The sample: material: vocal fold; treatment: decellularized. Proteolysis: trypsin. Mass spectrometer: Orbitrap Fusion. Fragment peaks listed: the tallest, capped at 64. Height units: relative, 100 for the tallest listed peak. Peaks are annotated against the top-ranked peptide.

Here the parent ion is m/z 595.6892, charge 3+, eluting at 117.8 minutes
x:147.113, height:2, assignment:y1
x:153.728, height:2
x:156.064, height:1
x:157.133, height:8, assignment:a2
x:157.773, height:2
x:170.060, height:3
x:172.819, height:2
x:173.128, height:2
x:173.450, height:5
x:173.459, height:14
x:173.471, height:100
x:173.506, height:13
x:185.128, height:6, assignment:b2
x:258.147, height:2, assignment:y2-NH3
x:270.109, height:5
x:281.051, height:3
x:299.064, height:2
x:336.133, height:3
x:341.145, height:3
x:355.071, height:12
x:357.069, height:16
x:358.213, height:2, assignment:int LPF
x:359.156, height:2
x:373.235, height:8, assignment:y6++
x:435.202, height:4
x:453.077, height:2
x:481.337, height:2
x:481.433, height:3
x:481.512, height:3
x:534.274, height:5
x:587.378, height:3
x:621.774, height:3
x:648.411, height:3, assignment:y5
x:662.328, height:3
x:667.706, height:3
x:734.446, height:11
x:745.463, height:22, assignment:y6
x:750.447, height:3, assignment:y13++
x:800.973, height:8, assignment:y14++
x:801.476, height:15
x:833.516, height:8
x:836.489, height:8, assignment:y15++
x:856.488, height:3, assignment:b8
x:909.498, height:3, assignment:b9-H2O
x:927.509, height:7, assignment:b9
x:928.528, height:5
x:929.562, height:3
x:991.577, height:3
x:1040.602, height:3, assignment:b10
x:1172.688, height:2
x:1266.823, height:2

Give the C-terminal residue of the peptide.
Lysine (K)

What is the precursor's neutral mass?
Take the m/z, subtract 1.00728, multiply what remains by 3, and you get 1784.046 Da.

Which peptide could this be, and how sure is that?
LATDVLDKALPFLLQK
Confidence: firm, 99%
Other possibilities: nothing close

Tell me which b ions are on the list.
b2, b8, b9 and b10.

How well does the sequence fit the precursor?
The calculated m/z comes out at 595.6889, for an error of +0.6 ppm.